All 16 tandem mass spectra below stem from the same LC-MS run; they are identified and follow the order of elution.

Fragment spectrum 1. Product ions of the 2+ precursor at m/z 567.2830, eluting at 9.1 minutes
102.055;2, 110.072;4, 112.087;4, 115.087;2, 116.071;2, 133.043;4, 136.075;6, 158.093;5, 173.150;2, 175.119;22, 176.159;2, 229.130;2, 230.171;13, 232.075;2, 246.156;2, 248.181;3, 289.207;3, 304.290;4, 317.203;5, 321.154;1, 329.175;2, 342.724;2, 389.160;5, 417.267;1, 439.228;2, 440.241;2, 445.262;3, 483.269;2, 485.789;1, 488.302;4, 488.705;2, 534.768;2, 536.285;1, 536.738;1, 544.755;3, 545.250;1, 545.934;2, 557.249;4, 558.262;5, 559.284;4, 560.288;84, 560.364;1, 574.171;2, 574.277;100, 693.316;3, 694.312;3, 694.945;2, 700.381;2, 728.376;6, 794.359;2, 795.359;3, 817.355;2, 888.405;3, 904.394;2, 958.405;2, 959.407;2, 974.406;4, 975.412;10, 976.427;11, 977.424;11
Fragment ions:
- 112.087: imm(R-NH3)
- 133.043: imm(C(cam))
- 158.093: y1-NH3
- 175.119: y1
- 229.130: y2-NH3
- 230.171: intact tag
- 232.075: int(AC[Carbamidomethyl])
- 246.156: y2
- 289.207: a1
- 317.203: b1
- 389.160: y3-NH3
- 417.267: a3
- 445.262: b3
- 557.249: y5-NH3
- 560.288: b4
- 574.277: y5
- 700.381: a6
- 728.376: b6
- 817.355: y8
- 888.405: b7
Assignment: [TMT6plex]-SGADPAC[Carbamidomethyl]AR (99%)
PTMs: a TMT 6/10/11-plex tag on the N-terminus and carbamidomethylation on C7
Formula: C42[13C]4H77N14[15N]O16S
Matched intensity: 69%
Taxon: Rattus norvegicus
Measured neutral mass: 1132.551 Da
Order not fixed by the main ion series: G2-A3, P5-A6

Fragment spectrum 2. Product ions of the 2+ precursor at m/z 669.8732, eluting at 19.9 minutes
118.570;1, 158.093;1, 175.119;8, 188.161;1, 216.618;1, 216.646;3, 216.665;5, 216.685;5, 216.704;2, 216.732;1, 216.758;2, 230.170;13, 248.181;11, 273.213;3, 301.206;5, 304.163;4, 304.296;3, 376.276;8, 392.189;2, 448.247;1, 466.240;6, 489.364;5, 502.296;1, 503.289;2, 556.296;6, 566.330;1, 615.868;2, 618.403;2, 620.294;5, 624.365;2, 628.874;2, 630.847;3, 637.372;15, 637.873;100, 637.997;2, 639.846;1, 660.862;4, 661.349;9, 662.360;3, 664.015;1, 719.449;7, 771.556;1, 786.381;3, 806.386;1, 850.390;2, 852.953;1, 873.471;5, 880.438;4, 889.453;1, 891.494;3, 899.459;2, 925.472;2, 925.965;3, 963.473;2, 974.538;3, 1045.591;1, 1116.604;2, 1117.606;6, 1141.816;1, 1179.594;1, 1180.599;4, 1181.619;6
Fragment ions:
- 230.170: intact tag
- 273.213: a1
- 301.206: b1
- 376.276: y1
- 448.247: b2
- 489.364: y2
- 556.296: b4-CH4SO
- 618.403: y3
- 620.294: b4
- 637.873: parent-CH4SO++
- 660.862: parent-H2O++
- 661.349: parent-NH3++
- 719.449: y4
- 786.381: b6-CH4SO
- 850.390: b6
- 873.471: y6-H2O
- 891.494: y6
- 963.473: b7
- 974.538: y7-CH4SO
Assignment: [TMT6plex]-AM[Oxidation]GDTEIK[TMT6plex] (99%)
PTMs: a TMT 6/10/11-plex tag on the N-terminus, oxidation on M2 and a TMT 6/10/11-plex tag on K8
Formula: C51[13C]8H101N11[15N]2O19S
Matched intensity: 59%
Taxon: Rattus norvegicus
Measured neutral mass: 1337.732 Da
Order not fixed by the main ion series: G3-D4

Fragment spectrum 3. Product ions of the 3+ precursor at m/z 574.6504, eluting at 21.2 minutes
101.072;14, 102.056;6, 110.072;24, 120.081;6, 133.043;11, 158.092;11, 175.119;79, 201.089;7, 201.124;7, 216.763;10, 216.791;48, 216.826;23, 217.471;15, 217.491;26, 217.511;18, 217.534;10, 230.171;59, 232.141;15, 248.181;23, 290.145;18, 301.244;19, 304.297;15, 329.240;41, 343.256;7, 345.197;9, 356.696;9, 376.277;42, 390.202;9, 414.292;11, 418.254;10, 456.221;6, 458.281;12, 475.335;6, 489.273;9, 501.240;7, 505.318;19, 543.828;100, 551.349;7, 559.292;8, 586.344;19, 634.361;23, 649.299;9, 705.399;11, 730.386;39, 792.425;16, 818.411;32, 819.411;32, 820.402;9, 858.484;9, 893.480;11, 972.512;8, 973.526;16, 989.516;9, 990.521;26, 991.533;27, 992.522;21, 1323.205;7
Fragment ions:
- 101.072: imm(Q)
- 102.056: imm(E)
- 230.171: intact tag
- 376.277: y1
- 418.254: b2
- 505.318: y2
- 634.361: y3
- 705.399: y4
- 730.386: b5
- 792.425: y5
- 893.480: y6
Assignment: [TMT6plex]-STPSQVTSAEEK[TMT6plex] (99%)
PTMs: a TMT 6/10/11-plex tag on the N-terminus and a TMT 6/10/11-plex tag on K12
Formula: C67[13C]8H126N16[15N]2O27
Matched intensity: 23%
Measured neutral mass: 1720.929 Da
Order not fixed by the main ion series: S1-T2, P3-Q5

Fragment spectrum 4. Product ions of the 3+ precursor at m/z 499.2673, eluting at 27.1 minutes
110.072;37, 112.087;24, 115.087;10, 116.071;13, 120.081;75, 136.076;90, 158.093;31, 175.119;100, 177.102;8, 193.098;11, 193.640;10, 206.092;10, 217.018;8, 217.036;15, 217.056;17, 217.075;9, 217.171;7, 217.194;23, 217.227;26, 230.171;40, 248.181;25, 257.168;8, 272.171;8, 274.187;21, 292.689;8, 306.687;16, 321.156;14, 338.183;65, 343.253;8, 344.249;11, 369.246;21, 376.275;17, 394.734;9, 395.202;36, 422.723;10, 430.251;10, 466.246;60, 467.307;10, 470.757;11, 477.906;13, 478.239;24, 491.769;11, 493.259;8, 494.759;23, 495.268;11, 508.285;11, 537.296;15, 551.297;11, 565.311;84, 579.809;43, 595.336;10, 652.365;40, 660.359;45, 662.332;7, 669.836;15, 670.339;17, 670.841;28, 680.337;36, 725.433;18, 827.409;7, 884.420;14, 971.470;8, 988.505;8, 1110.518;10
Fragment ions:
- 112.087: imm(R-NH3)
- 120.081: imm(F)
- 136.076: imm(Y)
- 158.093: y1-NH3
- 175.119: y1
- 193.640: b1++
- 230.171: intact tag
- 306.687: b3++
- 321.156: y2-NH3
- 338.183: y2
- 395.202: y3
- 466.246: b6++
- 493.259: parent-H2O+++
- 494.759: b7++
- 508.285: y4
- 551.297: b8++
- 565.311: y5
- 579.809: b9++
- 595.336: b3-NH3
- 652.365: b4-NH3
- 662.332: y6-H2O
- 680.337: y6
- 827.409: y7
- 884.420: y8
- 971.470: b7-NH3
- 988.505: b7
- 1110.518: y10
Assignment: [TMT6plex]-RPEGFDGLGYR (99%)
PTMs: a TMT 6/10/11-plex tag on the N-terminus
Formula: C64[13C]4H103N18[15N]O19
Matched intensity: 61%
Measured neutral mass: 1494.780 Da
Order not fixed by the main ion series: P2-E3

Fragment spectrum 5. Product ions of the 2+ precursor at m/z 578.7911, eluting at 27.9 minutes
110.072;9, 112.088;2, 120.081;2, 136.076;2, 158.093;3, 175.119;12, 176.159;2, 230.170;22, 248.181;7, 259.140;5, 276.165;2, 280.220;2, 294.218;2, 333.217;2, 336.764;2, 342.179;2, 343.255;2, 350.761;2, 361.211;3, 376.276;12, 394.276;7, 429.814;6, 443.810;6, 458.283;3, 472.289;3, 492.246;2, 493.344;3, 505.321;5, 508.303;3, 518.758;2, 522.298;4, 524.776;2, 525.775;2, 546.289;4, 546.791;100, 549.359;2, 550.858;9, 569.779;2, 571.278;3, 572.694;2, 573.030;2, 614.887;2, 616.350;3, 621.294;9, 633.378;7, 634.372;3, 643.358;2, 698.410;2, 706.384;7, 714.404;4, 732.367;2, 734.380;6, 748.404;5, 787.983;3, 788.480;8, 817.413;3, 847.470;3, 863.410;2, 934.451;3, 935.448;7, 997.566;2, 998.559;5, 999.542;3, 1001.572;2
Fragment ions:
- 112.088: imm(R-NH3)
- 158.093: y1-NH3
- 175.119: y1
- 230.170: intact tag
- 259.140: y2-NH3
- 276.165: y2
- 333.217: a1
- 361.211: b1
- 472.289: y4-CH4SO
- 546.791: parent-CH4SO++
- 621.294: b3
- 706.384: a4
- 732.367: y6-CH4SO
- 734.380: b4
- 817.413: b5-CH4SO
- 863.410: b5-H2O
Assignment: [TMT6plex]-MMEIM[Oxidation]TR (90%)
PTMs: a TMT 6/10/11-plex tag on the N-terminus and oxidation on M5
Formula: C44[13C]4H86N11[15N]O14S3
Matched intensity: 51%
Measured neutral mass: 1155.568 Da
Order not fixed by the main ion series: M2-E3

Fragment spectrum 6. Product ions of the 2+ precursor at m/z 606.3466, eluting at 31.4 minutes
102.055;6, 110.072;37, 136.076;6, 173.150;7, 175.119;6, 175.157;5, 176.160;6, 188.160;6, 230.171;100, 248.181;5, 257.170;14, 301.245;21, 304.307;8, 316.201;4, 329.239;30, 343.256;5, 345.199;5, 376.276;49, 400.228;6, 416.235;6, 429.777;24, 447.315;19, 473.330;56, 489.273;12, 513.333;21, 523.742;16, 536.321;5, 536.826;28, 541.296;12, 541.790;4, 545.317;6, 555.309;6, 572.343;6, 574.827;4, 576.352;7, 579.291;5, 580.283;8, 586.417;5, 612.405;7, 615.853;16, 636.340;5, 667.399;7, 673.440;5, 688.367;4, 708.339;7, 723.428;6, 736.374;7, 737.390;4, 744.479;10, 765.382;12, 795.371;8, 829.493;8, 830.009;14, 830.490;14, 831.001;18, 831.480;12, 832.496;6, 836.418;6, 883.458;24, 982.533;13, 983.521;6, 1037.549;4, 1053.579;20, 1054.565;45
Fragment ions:
- 102.055: imm(E)
- 230.171: intact tag
- 376.276: y1
- 447.315: y2
- 489.273: b3
- 576.352: y3
- 636.340: b4
- 723.428: y4
- 737.390: a5
- 765.382: b5
- 836.418: b6
Assignment: [TMT6plex]-MAGFEAK[TMT6plex] (90%)
PTMs: a TMT 6/10/11-plex tag on the N-terminus and a TMT 6/10/11-plex tag on K7
Formula: C49[13C]8H92N10[15N]2O14S
Matched intensity: 26%
Taxon: Rattus norvegicus
Measured neutral mass: 1210.679 Da
Order not fixed by the main ion series: M1-G3

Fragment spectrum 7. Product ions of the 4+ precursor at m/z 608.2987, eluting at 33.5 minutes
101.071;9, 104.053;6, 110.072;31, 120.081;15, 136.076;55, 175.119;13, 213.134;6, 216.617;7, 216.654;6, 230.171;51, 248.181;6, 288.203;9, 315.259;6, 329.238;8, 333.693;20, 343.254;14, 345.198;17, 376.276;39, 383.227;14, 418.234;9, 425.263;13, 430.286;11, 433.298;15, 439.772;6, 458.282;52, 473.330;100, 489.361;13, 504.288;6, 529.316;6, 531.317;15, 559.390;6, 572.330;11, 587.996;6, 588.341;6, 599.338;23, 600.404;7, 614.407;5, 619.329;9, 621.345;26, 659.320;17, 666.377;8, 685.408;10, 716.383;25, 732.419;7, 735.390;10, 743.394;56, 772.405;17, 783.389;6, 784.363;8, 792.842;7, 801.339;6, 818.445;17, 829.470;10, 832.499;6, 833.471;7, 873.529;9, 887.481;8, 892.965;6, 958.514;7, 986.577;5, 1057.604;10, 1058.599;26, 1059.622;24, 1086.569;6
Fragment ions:
- 101.071: imm(Q)
- 110.072: imm(H)
- 120.081: imm(F)
- 136.076: imm(Y)
- 175.119: y1
- 213.134: y3++
- 230.171: intact tag
- 288.203: y2
- 345.198: b1
- 425.263: y3
- 430.286: a2
- 458.282: b2
- 572.330: y4
- 621.345: b3
- 716.383: y6
- 735.390: b4
- 784.363: y13++
- 792.842: b11-NH3++
- 829.470: y7
- 958.514: y8
- 1086.569: y9
Assignment: [TMT6plex]-DLYNQDDNHQELGSFHIR (99%)
PTMs: a TMT 6/10/11-plex tag on the N-terminus
Formula: C102[13C]4H157N30[15N]O35
Matched intensity: 40%
Taxon: Rattus norvegicus
Measured neutral mass: 2429.166 Da
Order not fixed by the main ion series: D6-H9, G13-S14

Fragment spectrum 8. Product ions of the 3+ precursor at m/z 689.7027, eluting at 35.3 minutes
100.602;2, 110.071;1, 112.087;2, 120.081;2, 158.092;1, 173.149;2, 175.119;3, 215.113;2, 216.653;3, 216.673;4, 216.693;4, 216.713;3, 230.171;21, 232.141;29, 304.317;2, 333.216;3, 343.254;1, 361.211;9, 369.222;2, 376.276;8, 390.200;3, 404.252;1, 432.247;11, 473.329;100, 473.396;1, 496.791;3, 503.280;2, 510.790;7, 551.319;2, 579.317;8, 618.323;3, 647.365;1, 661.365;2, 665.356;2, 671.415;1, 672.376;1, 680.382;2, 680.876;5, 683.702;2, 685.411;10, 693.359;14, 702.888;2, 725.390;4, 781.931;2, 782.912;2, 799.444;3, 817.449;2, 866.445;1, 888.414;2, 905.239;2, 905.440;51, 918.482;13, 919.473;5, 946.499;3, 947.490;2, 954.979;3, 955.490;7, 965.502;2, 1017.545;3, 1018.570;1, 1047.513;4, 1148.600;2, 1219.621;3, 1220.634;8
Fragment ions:
- 112.087: imm(R-NH3)
- 120.081: imm(F)
- 158.092: y1-NH3
- 175.119: y1
- 215.113: y2-NH3
- 230.171: intact tag
- 232.141: y2
- 390.200: b1
- 503.280: b2
- 510.790: b4++
- 579.317: b6-NH3++
- 618.323: y6
- 661.365: b7++
- 683.702: parent-H2O+++
- 702.888: y11++
- 725.390: b8++
- 781.931: b9++
- 782.912: y12++
- 817.449: b10++
- 918.482: b12++
- 1047.513: y10
Assignment: [TMT6plex]-C[Carbamidomethyl]IC[Carbamidomethyl]K[TMT6plex]PGFQLASDGR (99%)
PTMs: a TMT 6/10/11-plex tag on the N-terminus, carbamidomethylation on C1, carbamidomethylation on C3 and a TMT 6/10/11-plex tag on K4
Formula: C83[13C]8H149N23[15N]2O25S2
Matched intensity: 28%
Taxon: Rattus norvegicus
Measured neutral mass: 2066.086 Da
Order not fixed by the main ion series: P5-F7, S11-D12

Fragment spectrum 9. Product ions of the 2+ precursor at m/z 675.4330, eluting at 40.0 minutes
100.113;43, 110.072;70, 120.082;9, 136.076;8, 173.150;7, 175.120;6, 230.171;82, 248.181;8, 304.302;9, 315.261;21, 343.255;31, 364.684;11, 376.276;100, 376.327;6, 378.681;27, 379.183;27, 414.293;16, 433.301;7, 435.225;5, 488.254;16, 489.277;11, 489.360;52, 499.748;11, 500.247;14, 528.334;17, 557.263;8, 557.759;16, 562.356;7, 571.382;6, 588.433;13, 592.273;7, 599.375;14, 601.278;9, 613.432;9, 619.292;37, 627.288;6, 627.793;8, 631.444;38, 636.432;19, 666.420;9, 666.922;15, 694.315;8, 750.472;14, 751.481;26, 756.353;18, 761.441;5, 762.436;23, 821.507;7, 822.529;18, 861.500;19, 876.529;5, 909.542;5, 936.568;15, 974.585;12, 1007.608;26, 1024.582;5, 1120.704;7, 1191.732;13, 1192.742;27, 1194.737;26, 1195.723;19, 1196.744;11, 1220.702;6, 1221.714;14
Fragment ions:
- 136.076: imm(Y)
- 230.171: intact tag
- 315.261: a1
- 343.255: b1
- 376.276: y1
- 414.293: b2
- 489.360: y2
- 528.334: b3
- 588.433: y3
- 599.375: b4
- 666.420: parent-H2O++
- 666.922: parent-NH3++
- 751.481: y4
- 762.436: b5
- 822.529: y5
- 861.500: b6
- 936.568: y6
- 974.585: b7
- 1007.608: y7
Assignment: [TMT6plex]-IANAYVIK[TMT6plex] (99%)
PTMs: a TMT 6/10/11-plex tag on the N-terminus and a TMT 6/10/11-plex tag on K8
Formula: C58[13C]8H110N12[15N]2O15
Matched intensity: 45%
Taxon: Rattus norvegicus
Measured neutral mass: 1348.851 Da
Order not fixed by the main ion series: none

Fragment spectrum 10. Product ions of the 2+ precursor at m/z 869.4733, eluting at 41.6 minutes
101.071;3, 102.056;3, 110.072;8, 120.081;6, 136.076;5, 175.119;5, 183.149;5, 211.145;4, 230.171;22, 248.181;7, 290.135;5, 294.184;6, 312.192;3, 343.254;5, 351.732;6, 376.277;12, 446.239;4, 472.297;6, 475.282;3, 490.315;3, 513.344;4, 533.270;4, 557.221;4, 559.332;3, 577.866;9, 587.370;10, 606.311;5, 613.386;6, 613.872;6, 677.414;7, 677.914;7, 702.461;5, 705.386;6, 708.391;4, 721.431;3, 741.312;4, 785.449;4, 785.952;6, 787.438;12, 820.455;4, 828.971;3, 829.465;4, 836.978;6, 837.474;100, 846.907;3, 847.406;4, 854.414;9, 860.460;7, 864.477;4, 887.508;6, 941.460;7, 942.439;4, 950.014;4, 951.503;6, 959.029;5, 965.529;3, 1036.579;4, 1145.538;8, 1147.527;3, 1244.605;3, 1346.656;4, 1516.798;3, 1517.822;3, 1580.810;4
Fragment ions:
- 102.056: imm(E)
- 230.171: intact tag
- 343.254: b1
- 376.277: y1
- 472.297: b2
- 559.332: b3
- 787.438: b5
- 837.474: parent-CH4SO++
- 860.460: parent-H2O++
- 887.508: y6-CH4SO
- 951.503: y6
Assignment: [TMT6plex]-LESLDGEELM[Oxidation]K[TMT6plex] (90%)
PTMs: a TMT 6/10/11-plex tag on the N-terminus, oxidation on M10 and a TMT 6/10/11-plex tag on K11
Formula: C69[13C]8H130N14[15N]2O26S
Matched intensity: 41%
Taxon: Rattus norvegicus
Measured neutral mass: 1736.932 Da
Order not fixed by the main ion series: L4-D5, G6-M10

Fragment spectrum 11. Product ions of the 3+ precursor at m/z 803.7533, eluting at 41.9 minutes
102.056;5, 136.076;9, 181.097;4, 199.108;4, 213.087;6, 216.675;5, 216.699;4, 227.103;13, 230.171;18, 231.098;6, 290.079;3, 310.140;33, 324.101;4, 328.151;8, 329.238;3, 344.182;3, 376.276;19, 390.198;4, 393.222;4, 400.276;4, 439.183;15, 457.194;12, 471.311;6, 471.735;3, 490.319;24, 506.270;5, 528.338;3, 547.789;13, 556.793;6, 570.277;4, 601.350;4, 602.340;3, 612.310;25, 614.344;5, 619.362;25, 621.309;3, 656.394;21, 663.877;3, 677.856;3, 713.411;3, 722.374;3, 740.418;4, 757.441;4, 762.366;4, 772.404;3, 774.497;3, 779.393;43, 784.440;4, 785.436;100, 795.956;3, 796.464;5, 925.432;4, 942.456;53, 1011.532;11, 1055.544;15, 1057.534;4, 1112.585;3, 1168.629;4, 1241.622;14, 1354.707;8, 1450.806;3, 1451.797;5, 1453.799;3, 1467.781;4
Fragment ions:
- 102.056: imm(E)
- 136.076: imm(Y)
- 199.108: int(EP-CO)
- 213.087: int(ET-H2O)
- 227.103: int(EP)
- 230.171: intact tag
- 231.098: int(ET)
- 290.079: int(C[Carbamidomethyl]E)
- 310.140: int(PET-H2O)
- 324.101: int(YC[Carbamidomethyl])
- 328.151: int(PET)
- 329.238: b1
- 344.182: int(TEL)
- 376.276: y1
- 390.198: y4++
- 400.276: b2
- 457.194: int(EPET)
- 471.311: b3
- 471.735: y5++
- 490.319: y2
- 528.338: b4
- 570.277: int(PETEL)
- 601.350: y3-H2O
- 602.340: y3-NH3
- 619.362: y3
- 656.394: b5
- 757.441: a6
- 762.366: y4-NH3
- 779.393: y4
- 785.436: b6
- 925.432: y5-NH3
- 942.456: y5
- 1011.532: b8
- 1055.544: y6
- 1112.585: b9
- 1168.629: y7
- 1241.622: b10
- 1354.707: b11
- 1467.781: b12
Assignment: [TMT6plex]-VAAGQEPETELLYC[Carbamidomethyl]ENK[TMT6plex] (99%)
PTMs: a TMT 6/10/11-plex tag on the N-terminus, carbamidomethylation on C14 and a TMT 6/10/11-plex tag on K17
Formula: C99[13C]8H171N23[15N]2O35S
Matched intensity: 79%
Taxon: Rattus norvegicus
Measured neutral mass: 2408.238 Da
Order not fixed by the main ion series: P7-E8

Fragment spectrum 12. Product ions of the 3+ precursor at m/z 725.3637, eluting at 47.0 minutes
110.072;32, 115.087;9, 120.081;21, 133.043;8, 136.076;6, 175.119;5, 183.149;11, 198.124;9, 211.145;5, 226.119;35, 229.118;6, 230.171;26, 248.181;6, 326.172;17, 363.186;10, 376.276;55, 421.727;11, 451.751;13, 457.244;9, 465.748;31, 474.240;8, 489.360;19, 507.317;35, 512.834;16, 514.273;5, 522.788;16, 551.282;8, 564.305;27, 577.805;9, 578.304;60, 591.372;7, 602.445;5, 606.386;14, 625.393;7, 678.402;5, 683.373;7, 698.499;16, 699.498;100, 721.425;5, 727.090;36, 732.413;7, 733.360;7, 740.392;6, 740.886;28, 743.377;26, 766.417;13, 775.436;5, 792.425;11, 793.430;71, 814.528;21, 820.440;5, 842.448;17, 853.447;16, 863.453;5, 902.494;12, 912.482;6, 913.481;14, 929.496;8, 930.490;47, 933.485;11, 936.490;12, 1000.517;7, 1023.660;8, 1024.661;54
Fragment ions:
- 120.081: imm(F)
- 133.043: imm(C(cam))
- 230.171: intact tag
- 376.276: y1
- 474.240: b2
- 507.317: y2
- 551.282: y7++
- 606.386: y3
- 743.377: b5
- 766.417: y4
- 842.448: b6
- 853.447: y5
- 913.481: b7
- 1000.517: y6
Assignment: [TMT6plex]-EDPTAVAC[Carbamidomethyl]TFSC[Carbamidomethyl]VMK[TMT6plex] (99%)
PTMs: a TMT 6/10/11-plex tag on the N-terminus, carbamidomethylation on C8, carbamidomethylation on C12 and a TMT 6/10/11-plex tag on K15
Formula: C87[13C]8H154N20[15N]2O29S3
Matched intensity: 23%
Taxon: Rattus norvegicus
Measured neutral mass: 2173.069 Da
Order not fixed by the main ion series: E1-D2, P3-A5

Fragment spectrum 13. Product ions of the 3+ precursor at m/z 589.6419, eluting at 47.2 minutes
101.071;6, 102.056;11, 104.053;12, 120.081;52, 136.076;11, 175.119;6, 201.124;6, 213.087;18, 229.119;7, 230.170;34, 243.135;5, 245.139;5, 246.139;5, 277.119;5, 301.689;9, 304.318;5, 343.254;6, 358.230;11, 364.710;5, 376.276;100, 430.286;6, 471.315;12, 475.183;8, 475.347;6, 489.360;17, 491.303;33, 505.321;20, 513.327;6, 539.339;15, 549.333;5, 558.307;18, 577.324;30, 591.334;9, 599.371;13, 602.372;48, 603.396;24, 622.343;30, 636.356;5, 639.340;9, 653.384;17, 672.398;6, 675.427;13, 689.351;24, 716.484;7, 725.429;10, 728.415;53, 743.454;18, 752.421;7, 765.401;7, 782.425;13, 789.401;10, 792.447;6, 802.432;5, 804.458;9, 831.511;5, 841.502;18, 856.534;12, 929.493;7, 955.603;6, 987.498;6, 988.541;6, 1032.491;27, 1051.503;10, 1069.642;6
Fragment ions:
- 101.071: imm(Q)
- 102.056: imm(E)
- 104.053: imm(M)
- 230.170: intact tag
- 358.230: b1
- 376.276: y1
- 475.183: int(MLDD)
- 491.303: y2
- 558.307: b3
- 622.343: y3
- 689.351: b4
- 802.432: b5
- 1032.491: b7
Assignment: [TMT6plex]-QAEMLDDLMDK[TMT6plex] (99%)
PTMs: a TMT 6/10/11-plex tag on the N-terminus and a TMT 6/10/11-plex tag on K11
Formula: C69[13C]8H129N15[15N]2O25S2
Matched intensity: 34%
Taxon: Rattus norvegicus
Measured neutral mass: 1765.904 Da
Order not fixed by the main ion series: A2-E3
Probably mixed in: [TMT6plex]-ISM[Oxidation]PDFDLNLK[TMT6plex] [z=3] - b2 430.286, y2 489.360, b3 577.324, y4 716.484, b5 789.401, y5 831.511, b7 1051.503

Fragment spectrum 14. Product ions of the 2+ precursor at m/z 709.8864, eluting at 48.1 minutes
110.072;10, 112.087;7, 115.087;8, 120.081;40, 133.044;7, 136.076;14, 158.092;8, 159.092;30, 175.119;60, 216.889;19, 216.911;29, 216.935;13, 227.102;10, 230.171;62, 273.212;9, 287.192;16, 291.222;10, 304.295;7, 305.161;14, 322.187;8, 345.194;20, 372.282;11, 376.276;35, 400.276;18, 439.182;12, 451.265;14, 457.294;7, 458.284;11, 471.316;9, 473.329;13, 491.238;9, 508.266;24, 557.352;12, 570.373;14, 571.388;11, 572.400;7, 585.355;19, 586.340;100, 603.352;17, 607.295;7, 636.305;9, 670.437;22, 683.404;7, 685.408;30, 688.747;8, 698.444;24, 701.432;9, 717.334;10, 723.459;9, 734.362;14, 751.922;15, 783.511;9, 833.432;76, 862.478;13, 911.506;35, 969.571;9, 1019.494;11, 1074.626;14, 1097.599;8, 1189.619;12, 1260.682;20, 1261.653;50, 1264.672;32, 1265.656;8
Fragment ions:
- 112.087: imm(R-NH3)
- 120.081: imm(F)
- 158.092: y1-NH3
- 159.092: imm(W)
- 175.119: y1
- 227.102: int(PE)
- 230.171: intact tag
- 287.192: b1
- 305.161: y2-NH3
- 322.187: y2
- 372.282: a2
- 400.276: b2
- 471.316: b3
- 491.238: y3-NH3
- 508.266: y3
- 586.340: b4
- 685.408: b5
- 717.334: y5-NH3
- 734.362: y5
- 833.432: y6
- 911.506: b7
- 1019.494: y8
Assignment: [TMT6plex]-GIADVPEWFR (99%)
PTMs: a TMT 6/10/11-plex tag on the N-terminus
Formula: C64[13C]4H100N15[15N]O17
Matched intensity: 50%
Taxon: Rattus norvegicus
Measured neutral mass: 1417.758 Da
Order not fixed by the main ion series: P6-E7
Probably mixed in: [TMT6plex]-DLVLLGEQFR [z=2] - b2 458.284, b3 557.352, b4 670.437, y7 862.478, y9 1074.626

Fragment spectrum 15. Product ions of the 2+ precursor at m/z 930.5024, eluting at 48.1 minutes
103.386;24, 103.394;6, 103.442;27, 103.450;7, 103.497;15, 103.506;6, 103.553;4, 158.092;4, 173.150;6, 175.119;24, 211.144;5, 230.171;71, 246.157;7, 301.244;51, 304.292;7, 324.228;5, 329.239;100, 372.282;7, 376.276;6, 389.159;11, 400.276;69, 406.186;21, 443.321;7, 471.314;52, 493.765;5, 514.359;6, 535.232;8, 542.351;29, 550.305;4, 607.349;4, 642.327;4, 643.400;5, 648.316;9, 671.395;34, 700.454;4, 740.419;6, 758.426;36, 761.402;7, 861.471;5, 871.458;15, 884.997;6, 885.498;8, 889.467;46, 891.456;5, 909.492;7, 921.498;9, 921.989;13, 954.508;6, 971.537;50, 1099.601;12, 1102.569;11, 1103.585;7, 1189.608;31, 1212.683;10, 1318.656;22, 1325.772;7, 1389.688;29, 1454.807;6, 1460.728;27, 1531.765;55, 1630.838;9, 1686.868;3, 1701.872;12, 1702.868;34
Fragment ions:
- 158.092: y1-NH3
- 175.119: y1
- 211.144: int(PL)
- 230.171: intact tag
- 246.157: y2
- 301.244: a1
- 324.228: int(PLL)
- 329.239: b1
- 372.282: a2
- 389.159: y3-NH3
- 400.276: b2
- 406.186: y3
- 443.321: a3
- 471.314: b3
- 514.359: a4
- 535.232: y4
- 542.351: b4
- 643.400: a5
- 648.316: y5
- 671.395: b5
- 740.419: b6-H2O
- 758.426: b6
- 761.402: y6
- 861.471: a7
- 871.458: b7-H2O
- 889.467: b7
- 921.498: parent-H2O++
- 921.989: parent-NH3++
- 954.508: y8-NH3
- 971.537: y8
- 1099.601: b9
- 1102.569: y9
- 1189.608: y10
- 1212.683: b10
- 1318.656: y11
- 1325.772: b11
- 1389.688: y12
- 1454.807: b12
- 1460.728: y13
- 1531.765: y14
Assignment: [TMT6plex]-VAAAESMPLLLEC[Carbamidomethyl]AR (99%)
PTMs: a TMT 6/10/11-plex tag on the N-terminus and carbamidomethylation on C13
Formula: C77[13C]4H139N20[15N]O24S2
Matched intensity: 81%
Taxon: Rattus norvegicus
Measured neutral mass: 1858.990 Da
Order not fixed by the main ion series: P8-L9

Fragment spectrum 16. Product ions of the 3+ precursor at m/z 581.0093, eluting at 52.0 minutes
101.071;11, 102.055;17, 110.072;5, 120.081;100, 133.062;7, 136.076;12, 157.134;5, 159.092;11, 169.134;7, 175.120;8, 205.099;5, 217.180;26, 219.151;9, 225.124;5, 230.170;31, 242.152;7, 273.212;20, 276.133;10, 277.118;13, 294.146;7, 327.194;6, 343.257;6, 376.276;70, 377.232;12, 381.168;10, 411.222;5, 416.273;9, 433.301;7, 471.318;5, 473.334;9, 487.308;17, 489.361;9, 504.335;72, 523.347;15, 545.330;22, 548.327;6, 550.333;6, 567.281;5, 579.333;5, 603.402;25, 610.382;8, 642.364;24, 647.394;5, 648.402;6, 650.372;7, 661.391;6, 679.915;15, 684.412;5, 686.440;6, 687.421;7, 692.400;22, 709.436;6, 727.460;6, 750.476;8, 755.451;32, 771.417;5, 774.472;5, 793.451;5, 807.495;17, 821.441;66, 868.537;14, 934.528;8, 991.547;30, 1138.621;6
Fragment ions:
- 101.071: imm(Q)
- 102.055: imm(E)
- 120.081: imm(F)
- 205.099: int(GF)
- 230.170: intact tag
- 277.118: int(FE)
- 376.276: y1
- 487.308: y2-NH3
- 504.335: y2
- 545.330: b3
- 603.402: y3
- 692.400: b4
- 750.476: y4
- 793.451: a5
- 807.495: y5
- 821.441: b5
- 934.528: b6
- 991.547: b7
- 1138.621: b8
Assignment: [TMT6plex]-FPAFELGFVQK[TMT6plex] (99%)
PTMs: a TMT 6/10/11-plex tag on the N-terminus and a TMT 6/10/11-plex tag on K11
Formula: C80[13C]8H131N15[15N]2O19
Matched intensity: 57%
Taxon: Rattus norvegicus
Measured neutral mass: 1740.006 Da
Order not fixed by the main ion series: F1-A3

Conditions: This sample is of Rattus norvegicus origin. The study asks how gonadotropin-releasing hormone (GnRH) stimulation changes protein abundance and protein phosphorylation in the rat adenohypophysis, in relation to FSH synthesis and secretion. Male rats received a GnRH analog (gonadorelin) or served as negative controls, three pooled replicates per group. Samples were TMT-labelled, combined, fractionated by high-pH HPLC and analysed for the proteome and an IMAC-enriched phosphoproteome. The sample: material: adenohypophysis; multiplexed conditions: negative control and GnRH (gonadorelin) treated. Digested with trypsin. Fragmentation was carried out by HCD, with Q Exactive HF as the instrument.